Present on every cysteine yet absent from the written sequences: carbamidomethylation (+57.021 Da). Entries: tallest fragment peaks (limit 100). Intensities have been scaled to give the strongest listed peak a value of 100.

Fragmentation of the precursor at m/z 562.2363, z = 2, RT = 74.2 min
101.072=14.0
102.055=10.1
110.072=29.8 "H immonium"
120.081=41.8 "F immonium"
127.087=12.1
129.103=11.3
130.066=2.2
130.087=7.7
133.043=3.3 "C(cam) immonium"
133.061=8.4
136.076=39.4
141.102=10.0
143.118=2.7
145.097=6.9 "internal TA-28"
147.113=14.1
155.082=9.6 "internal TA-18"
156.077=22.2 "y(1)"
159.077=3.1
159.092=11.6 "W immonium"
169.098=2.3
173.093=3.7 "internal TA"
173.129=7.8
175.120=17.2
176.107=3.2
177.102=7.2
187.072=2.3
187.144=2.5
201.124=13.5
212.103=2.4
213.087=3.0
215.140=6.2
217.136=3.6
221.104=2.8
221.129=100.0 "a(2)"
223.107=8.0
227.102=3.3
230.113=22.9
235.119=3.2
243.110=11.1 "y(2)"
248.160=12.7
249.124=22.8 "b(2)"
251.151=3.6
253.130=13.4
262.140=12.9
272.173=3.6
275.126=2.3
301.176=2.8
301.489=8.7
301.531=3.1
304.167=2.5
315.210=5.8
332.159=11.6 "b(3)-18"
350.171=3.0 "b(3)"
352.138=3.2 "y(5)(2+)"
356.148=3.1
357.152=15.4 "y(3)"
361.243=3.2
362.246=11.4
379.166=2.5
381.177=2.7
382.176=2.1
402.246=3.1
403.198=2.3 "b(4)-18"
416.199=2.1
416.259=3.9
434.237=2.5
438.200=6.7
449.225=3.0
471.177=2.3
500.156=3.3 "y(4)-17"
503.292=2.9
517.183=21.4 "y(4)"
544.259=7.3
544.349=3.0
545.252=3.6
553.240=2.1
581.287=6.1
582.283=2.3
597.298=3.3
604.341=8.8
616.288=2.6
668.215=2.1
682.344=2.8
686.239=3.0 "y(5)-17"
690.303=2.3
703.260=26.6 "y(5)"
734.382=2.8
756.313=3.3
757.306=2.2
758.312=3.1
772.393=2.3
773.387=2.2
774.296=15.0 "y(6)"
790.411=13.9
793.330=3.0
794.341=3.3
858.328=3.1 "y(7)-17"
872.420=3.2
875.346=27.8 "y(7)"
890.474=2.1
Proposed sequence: TFTAWCNSH
Estimated probability: 0.99
Monoisotopic mass: 1122.4553 Da | Error: +2.5 ppm | Observed mass: 1122.458 Da | Termini: one end was not made by the enzyme | Order not fixed by the main ion series: T1-F2

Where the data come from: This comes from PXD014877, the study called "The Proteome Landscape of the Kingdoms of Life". Sample conditions: organism: Gallus gallus; fraction: high-pH fraction 7. Proteins were cut into peptides with trypsin. Instrument used: Q Exactive. Fragmentation used: HCD.